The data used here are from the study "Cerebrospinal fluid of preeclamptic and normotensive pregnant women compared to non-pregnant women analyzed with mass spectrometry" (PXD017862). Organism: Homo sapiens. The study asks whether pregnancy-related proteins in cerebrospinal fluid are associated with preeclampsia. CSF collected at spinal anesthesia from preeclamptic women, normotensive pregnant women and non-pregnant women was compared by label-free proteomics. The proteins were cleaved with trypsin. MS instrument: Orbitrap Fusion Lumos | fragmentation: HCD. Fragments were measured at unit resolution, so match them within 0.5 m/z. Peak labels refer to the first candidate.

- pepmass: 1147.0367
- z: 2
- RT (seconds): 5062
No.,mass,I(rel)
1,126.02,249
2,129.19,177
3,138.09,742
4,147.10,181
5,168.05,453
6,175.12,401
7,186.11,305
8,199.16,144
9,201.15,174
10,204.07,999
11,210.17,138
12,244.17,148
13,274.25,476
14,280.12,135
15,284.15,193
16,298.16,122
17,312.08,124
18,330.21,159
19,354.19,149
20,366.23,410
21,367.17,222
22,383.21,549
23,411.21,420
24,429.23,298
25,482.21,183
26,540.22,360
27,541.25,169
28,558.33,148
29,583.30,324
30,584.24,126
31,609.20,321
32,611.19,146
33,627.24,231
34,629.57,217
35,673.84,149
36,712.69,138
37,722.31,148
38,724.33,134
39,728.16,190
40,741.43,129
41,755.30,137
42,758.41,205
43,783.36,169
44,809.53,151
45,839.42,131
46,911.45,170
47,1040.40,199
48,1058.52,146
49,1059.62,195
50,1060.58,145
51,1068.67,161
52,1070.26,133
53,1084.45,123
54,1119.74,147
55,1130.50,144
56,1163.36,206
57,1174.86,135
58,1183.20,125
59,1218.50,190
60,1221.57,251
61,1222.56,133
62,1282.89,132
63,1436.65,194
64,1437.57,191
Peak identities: 147.10 -> y1 +K, 204.07 -> y2 +G, 367.17 -> y3 +Y, 482.21 -> y4 +D, 583.30 -> y5 +T, 783.36 -> y7 +TV, 911.45 -> y8 +Q, 1058.52 -> y9 +F, 1221.57 -> y10 +Y, 611.19 -> y10++, 1436.65 -> y12 +SQ, 330.21 -> b3 +EPC, 429.23 -> b4 +V, 558.33 -> b5 +E, 758.41 -> b7 +SL, 129.19 -> y1-H2O, 186.11 -> y2-H2O, 1040.40 -> y9-H2O, 312.08 -> b3-H2O, 411.21 -> b4-H2O, 540.22 -> b5-H2O, 627.24 -> b6-H2O, 839.42 -> b8-H2O, 1218.50 -> b11-NH3, 199.16 -> a2, 541.25 -> b5-H2O isotope, 584.24 -> y5 isotope, 1222.56 -> y10 isotope, 1437.57 -> y12 isotope
Matches:
* EPCVESLVSQYFQTVTDYGK (prob. 0.99)
Mods: none | Monoisotopic mass: 2292.0620 Da | Error: -1.4 ppm | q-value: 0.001 | Protein: Apolipoprotein A-II (APOA2, P02652) | Position in protein: 27-46 | Species: Homo sapiens